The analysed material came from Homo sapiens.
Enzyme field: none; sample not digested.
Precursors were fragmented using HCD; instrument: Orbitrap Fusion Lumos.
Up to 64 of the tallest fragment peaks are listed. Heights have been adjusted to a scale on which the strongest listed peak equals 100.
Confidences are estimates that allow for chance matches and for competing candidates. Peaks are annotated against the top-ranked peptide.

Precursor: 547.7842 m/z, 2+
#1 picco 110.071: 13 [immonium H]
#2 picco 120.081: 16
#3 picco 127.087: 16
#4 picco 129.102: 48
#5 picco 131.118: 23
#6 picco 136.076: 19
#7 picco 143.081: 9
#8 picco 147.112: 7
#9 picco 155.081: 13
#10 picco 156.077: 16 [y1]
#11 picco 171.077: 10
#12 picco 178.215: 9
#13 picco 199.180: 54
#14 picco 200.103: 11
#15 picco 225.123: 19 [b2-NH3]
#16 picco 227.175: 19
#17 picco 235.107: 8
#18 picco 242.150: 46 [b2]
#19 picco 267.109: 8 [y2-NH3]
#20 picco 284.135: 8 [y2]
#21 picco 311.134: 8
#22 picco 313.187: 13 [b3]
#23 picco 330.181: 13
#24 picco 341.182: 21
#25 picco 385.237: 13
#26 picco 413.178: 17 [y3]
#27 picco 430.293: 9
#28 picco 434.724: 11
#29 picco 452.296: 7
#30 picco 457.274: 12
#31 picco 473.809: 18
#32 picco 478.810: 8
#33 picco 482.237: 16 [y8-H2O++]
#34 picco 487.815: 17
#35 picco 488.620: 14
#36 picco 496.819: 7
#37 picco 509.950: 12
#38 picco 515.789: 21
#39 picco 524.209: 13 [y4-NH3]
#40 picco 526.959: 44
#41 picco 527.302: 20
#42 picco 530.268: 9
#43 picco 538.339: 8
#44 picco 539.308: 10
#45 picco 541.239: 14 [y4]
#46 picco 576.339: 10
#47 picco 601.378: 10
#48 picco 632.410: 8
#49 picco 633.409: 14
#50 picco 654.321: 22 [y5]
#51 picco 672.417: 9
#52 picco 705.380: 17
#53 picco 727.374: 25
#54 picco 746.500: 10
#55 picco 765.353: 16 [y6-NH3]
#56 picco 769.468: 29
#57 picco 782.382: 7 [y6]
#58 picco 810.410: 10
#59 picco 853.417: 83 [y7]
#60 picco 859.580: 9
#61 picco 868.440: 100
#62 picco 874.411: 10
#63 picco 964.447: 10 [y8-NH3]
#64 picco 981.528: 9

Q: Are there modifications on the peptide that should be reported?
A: Negative.

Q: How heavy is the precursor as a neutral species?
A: That works out to 1093.554 Da: (m/z − 1.00728) × 2.

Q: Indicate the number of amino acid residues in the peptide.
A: Length: 9 residues.

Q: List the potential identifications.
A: LQAQIQEQH
Certainty: confident
Lower-ranked matches: n/a

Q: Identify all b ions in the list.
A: b2 and b3.

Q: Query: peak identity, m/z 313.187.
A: At m/z 313.187 the ion is b3, which denotes the first 3 residues (LQA), charge 1+.

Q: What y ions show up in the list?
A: y1, y2, y3, y4, y5, y6 and y7.